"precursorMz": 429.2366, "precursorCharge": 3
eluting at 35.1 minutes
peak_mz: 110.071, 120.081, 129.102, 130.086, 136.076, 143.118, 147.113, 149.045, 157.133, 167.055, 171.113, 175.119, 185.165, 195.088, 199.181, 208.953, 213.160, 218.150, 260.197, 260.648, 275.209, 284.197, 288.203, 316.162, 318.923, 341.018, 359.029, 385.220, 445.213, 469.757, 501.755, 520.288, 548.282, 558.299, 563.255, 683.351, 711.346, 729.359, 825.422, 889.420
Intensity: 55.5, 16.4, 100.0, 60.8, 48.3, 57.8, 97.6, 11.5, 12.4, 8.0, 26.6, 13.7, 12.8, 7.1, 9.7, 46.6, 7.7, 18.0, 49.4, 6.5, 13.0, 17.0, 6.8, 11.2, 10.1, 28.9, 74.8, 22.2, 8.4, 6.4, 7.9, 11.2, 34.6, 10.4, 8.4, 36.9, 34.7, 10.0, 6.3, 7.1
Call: AVLLGHM[+15.9949]SADKK, high
Modified residues: oxidation on M7; Molecular formula: C55H96N16O17S; Theoretical neutral mass: 1284.6860 Da; Mass error: +1.5 ppm; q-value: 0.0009
Fragment annotation: 110.071 is imm(H) | 129.102 is y1-18 | 130.086 is y1-17 | 143.118 is a2 | 147.113 is y1 | 171.113 is b2 | 275.209 is y2 | 284.197 is b3 | 445.213 is y8^2+ | 469.757 is y9-64^2+ | 501.755 is y9^2+ | 558.299 is y10^2+ | 825.422 is b8 | 889.420 is y8

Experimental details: The sample material stems from Dehalobacter restrictus. The proteins underwent trypsin digestion. Instrument used: Orbitrap Exploris 480. Fragmentation used: HCD.